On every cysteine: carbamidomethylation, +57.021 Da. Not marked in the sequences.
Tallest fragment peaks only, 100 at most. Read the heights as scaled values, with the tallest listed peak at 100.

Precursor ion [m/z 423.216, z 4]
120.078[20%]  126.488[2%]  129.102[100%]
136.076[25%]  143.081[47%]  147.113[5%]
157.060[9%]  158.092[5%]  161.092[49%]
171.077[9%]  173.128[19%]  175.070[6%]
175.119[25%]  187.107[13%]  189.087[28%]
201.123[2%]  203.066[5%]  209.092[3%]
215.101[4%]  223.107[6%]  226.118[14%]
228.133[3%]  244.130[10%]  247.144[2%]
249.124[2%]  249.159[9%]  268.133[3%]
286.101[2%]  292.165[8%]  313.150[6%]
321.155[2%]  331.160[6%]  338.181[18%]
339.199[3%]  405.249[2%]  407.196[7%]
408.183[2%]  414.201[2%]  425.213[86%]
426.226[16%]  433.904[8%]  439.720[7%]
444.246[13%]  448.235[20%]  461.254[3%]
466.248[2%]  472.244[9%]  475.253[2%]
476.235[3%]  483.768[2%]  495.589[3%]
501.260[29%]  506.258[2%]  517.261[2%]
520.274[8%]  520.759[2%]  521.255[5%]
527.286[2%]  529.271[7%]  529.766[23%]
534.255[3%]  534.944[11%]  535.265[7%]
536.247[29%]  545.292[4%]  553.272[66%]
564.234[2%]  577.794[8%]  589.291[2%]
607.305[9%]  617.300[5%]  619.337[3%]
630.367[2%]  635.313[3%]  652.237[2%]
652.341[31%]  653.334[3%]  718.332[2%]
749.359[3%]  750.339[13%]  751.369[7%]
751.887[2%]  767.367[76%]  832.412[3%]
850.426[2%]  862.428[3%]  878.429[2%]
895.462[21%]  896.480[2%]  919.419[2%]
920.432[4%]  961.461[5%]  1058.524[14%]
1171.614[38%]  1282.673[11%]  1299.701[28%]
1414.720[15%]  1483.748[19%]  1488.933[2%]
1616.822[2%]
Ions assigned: 425.21 -> y3, 767.37 -> y6, 553.27 -> y4, 161.09 -> a2, 1171.61 -> y9, 652.34 -> y5, 501.26 -> y12+++, 536.25 -> y4-NH3, 1299.70 -> y10, 189.09 -> b2, 175.12 -> y1, 136.08 -> imm(Y), 529.77 -> y8++, 895.46 -> y7, 448.24 -> y7++, 1483.75 -> y12-H2O, 338.18 -> y2, 1414.72 -> y11, 1058.52 -> y8, 750.34 -> y6-NH3, 444.25 -> SDKL internal, 187.11 -> DV-CO internal, 1282.67 -> y10-NH3, 534.94 -> y13+++, 244.13 -> DK internal, 472.24 -> y11+++, 171.08 -> b2-H2O, 292.17 -> YK internal, 520.27 -> DKLY internal, 433.90 -> y10+++, 577.79 -> y9-NH3++, 439.72 -> y7-NH3++, 535.27 -> y4-H2O, 313.15 -> SDK-H2O internal, 175.07 -> SD-CO internal, 331.16 -> SDK internal, 203.07 -> SD internal, 158.09 -> y1-NH3, 521.26 -> y8-NH3++, 215.10 -> DV internal, 228.13 -> VQ internal, 635.31 -> y5-NH3, 749.36 -> y6-H2O, 268.13 -> y4-H2O++, 520.76 -> y8-H2O++, 321.16 -> y2-NH3, 405.25 -> KLY internal, 506.26 -> YKDV internal, 408.18 -> y3-NH3, 878.43 -> y7-NH3
Best match: STSDKLYKDVQSYR
Est. probability: 99%
Close rivals: n/a
Modifications: none
Molecular formula: C73H116N20O26
Monoisotopic mass: 1688.8370 Da
Matched intensity: 69%
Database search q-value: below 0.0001
From protein: 40S ribosomal protein S25 (SMACR_08177, A0A8S8ZLJ5)
Location: 33-46
Neutral mass: 1688.835 Da
Residues the ladder does not order: none

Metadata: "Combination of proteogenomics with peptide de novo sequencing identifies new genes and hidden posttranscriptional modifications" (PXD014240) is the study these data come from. Source species: Sordaria macrospora. The sample: strain: R19027 (wild type); genotype: wild type; genome: PRJNA391581; material: mycelium; time: 7 days; medium: BMM liquid medium; method: trypsin digestion, pH 8. The digesting enzyme was trypsin.